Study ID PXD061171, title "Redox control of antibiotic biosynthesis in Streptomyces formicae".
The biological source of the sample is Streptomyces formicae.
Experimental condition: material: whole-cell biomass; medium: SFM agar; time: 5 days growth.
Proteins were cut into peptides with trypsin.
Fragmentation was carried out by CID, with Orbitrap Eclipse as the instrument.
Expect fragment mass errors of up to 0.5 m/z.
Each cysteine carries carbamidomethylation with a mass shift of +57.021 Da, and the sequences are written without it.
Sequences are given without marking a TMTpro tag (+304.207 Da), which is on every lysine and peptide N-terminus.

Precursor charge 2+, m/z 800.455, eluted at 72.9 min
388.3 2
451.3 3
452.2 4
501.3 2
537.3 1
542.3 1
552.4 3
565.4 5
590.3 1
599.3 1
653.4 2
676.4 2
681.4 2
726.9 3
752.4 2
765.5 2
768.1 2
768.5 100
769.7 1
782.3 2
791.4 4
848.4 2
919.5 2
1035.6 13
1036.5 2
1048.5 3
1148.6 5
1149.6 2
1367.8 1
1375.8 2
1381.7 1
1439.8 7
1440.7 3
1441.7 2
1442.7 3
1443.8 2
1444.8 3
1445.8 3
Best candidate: M(+15.99)LPWAETK
Match confidence: high
Mods: oxidation on M1 | Monoisotopic mass: 1598.8987 Da | Explained intensity: 25% | Protein: cAMP-binding proteins-catabolite gene activator and regulatory subunit of cAMP-dependent protein kinase (KY5_0683, A0A291Q1T7) | Neutral mass: 1598.895 Da | Order taken from the database: P3-W4
Assignments:
388.3 2 unassigned
451.3 3 y1
452.2 4 b1
501.3 2 unassigned
537.3 1 a2
542.3 1 unassigned
552.4 3 y2
565.4 5 b2
590.3 1 unassigned
599.3 1 unassigned
653.4 2 unassigned
676.4 2 unassigned
681.4 2 y3
726.9 3 unassigned
752.4 2 unassigned
765.5 2 unassigned
768.1 2 unassigned
768.5 100 unassigned
769.7 1 unassigned
782.3 2 unassigned
791.4 4 p-H2O²⁺
848.4 2 b4
919.5 2 b5
1035.6 13 y6
1036.5 2 y6+i
1048.5 3 b6
1148.6 5 y7
1149.6 2 b7
1367.8 1 unassigned
1375.8 2 unassigned
1381.7 1 unassigned
1439.8 7 unassigned
1440.7 3 unassigned
1441.7 2 unassigned
1442.7 3 unassigned
1443.8 2 unassigned
1444.8 3 unassigned
1445.8 3 unassigned